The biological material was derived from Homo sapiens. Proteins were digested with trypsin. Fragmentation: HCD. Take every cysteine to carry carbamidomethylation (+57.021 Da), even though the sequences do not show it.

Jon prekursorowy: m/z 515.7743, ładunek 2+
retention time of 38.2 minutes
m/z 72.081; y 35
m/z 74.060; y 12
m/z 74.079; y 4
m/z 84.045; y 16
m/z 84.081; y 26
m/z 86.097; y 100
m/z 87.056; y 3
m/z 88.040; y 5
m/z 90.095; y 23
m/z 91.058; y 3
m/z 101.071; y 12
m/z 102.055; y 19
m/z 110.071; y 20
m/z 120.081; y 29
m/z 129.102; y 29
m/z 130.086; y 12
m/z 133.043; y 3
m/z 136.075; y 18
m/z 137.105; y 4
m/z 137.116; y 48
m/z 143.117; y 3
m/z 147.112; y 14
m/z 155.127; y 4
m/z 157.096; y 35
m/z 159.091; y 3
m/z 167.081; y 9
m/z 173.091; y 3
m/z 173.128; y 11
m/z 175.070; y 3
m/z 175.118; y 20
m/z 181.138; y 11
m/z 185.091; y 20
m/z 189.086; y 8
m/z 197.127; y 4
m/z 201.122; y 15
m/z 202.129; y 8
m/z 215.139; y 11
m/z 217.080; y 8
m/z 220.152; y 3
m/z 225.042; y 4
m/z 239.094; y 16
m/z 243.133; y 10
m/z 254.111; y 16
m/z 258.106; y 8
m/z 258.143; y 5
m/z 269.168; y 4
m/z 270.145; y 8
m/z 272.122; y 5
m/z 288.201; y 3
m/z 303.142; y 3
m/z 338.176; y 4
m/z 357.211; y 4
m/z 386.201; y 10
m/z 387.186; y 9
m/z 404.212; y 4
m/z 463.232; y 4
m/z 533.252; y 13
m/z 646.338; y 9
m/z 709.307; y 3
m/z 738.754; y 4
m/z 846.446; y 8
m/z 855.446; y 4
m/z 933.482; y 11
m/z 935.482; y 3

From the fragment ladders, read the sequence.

A neutral mass of 1029.534 Da follows from the precursor at m/z 515.7743 with charge 2+.

y ladder, starting at 19.018 for water plus a proton, read from the C-terminus:
y1 147.112: +128.094 = K
y3 404.212: +257.100 = possibly A + W, or C(+57.02) + P, or E + Q (order not shown)
y4 533.252: +129.040 = E
y5 646.338: +113.086 = L/I
y7 846.446: +200.108 = possibly L/I + S, or T + V (order not shown)
y8 933.482: +87.036 = S
Last y -> MH+ (whole peptide): 97.06 = P

b ladder, starting at 1.007 for a proton, read from the N-terminus:
b2 185.091: +184.084 = possibly P + S (order not shown)
b3 272.122: +87.031 = S

Joining the ladders at b 272.122 and y 646.338: 113.09 = L/I

Reading, N- to C-terminus: PSSLLE[gap 257.100]K (unresolved stretches are given as masses). Read L as L or I.

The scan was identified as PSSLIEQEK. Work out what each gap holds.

QE weighs 257.101, for the gap of 257.100.
Its calculated mass is 1029.534 Da, and the precursor gives 1029.534.

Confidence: 99%
Explained peaks:
- imm(E-H2O), 84.05
- imm(K-NH3), 84.08
- imm(L/I), 86.10
- imm(Q), 101.07
- imm(E), 102.06
- y1-H2O, 129.10
- y1-NH3, 130.09
- y1, 147.11
- a2, 157.10
- b2-H2O, 167.08
- b2, 185.09
- b3-H2O, 254.11
- y2-H2O, 258.14
- b3, 272.12
- y3-H2O, 386.20
- y3-NH3, 387.19
- y3, 404.21
- y4, 533.25
- y5, 646.34
- y7, 846.45
- y8, 933.48